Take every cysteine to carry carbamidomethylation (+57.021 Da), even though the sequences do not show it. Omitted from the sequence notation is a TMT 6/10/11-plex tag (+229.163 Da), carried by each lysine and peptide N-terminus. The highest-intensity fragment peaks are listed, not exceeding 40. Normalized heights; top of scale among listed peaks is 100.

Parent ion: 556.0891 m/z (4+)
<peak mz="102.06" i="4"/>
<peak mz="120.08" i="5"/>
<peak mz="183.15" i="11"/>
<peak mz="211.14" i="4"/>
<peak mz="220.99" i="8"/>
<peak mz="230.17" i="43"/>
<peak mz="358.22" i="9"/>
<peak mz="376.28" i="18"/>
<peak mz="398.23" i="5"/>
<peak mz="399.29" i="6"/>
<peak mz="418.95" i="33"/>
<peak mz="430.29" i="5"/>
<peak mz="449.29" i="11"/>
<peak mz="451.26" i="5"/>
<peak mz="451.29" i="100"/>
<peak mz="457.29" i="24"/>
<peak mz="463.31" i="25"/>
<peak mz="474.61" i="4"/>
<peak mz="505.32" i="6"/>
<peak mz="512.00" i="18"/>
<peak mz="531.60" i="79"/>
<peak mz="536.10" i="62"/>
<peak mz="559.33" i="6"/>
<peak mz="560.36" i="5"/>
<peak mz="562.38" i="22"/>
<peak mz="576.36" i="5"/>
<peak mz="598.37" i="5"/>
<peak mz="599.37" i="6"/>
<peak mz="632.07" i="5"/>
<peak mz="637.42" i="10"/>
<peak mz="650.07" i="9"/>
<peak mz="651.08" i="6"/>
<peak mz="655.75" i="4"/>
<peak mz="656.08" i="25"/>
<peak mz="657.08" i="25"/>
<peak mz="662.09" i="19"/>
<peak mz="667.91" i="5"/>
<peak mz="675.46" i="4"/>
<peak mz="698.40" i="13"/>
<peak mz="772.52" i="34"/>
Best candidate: SIERPLKS[Phospho]PLVSK 99%
Monoisotopic mass: 2220.3215 Da; Precursor mass error: +2.6 ppm; Matched intensity: 39%; Order not fixed by the main ion series: S1-I2, P5-S8
Labelled peaks:
376.28	y1
463.31	y2
562.38	y3
675.46	y4
772.52	y5
430.29	b2
559.33	b3
358.22	b4²⁺
698.40	b4-NH3
398.23	b5-NH3²⁺
531.60	p-H3PO4⁴⁺
102.06	imm(E)
230.17	cleaved tag

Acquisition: Species sampled: Mus musculus. Urea lysis, trypsin digestion, TMT 6/10-plex labelling, pTyr IP plus IMAC, pSer/pThr motif IP, high-pH fractionation, Fe-NTA; nanoLC-MS/MS on Q Exactive Plus/HF-X Orbitrap, HCD. Conditions of this sample: method: TMT labelled, phosphopeptide enrichment, LC-MS/MS. The enzyme used for digestion was trypsin. Fragmented using HCD.